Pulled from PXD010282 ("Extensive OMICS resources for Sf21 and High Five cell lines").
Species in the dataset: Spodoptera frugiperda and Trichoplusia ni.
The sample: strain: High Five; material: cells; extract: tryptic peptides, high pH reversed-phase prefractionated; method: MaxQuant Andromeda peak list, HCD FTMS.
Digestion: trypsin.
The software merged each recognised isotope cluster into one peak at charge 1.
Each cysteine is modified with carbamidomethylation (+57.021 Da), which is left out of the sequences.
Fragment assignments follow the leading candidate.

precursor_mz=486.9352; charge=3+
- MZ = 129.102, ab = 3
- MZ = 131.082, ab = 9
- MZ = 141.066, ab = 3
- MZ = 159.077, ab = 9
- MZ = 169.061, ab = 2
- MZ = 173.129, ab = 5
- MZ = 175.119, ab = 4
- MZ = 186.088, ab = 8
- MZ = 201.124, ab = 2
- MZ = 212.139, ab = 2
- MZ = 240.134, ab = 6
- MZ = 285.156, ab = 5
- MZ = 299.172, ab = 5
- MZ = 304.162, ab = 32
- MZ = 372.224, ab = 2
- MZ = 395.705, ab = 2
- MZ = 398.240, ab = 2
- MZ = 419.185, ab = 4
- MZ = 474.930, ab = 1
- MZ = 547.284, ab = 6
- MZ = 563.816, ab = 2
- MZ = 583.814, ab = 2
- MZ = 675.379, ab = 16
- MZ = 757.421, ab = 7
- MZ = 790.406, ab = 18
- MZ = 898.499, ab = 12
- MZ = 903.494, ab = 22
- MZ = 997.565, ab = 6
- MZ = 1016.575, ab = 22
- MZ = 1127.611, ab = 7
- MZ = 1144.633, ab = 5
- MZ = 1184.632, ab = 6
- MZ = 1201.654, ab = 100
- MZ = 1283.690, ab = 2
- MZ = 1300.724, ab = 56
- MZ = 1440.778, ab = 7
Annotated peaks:
- y1, 175.119
- y2, 304.162
- y3, 419.185
- y4, 547.284
- y5, 675.379
- y6, 790.406
- y6(2+), 395.705
- y7, 903.494
- y8, 1016.575
- y9, 1144.633
- y10, 1201.654
- y11, 1300.724
- b2, 159.077
- y9-17, 1127.611
- y9-18(2+), 563.816
- y10-17, 1184.632
- y11-17, 1283.690
- b2-18, 141.066
- b3-18, 240.134
- a2, 131.082
- int. TV-28, 173.129
- int. GQ, 186.088
- int. TV, 201.124
- int. VGQ, 285.156
- int. GQL, 299.172
- int. DKK, 372.224
- int. VGQL, 398.240
Proposed peptides:
1. GTVGQLLDKKDER (high)
Elemental formula: C61H107N19O22 | Cleavages seen: 11 of 12 | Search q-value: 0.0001 | Residues the ladder does not order: G1-T2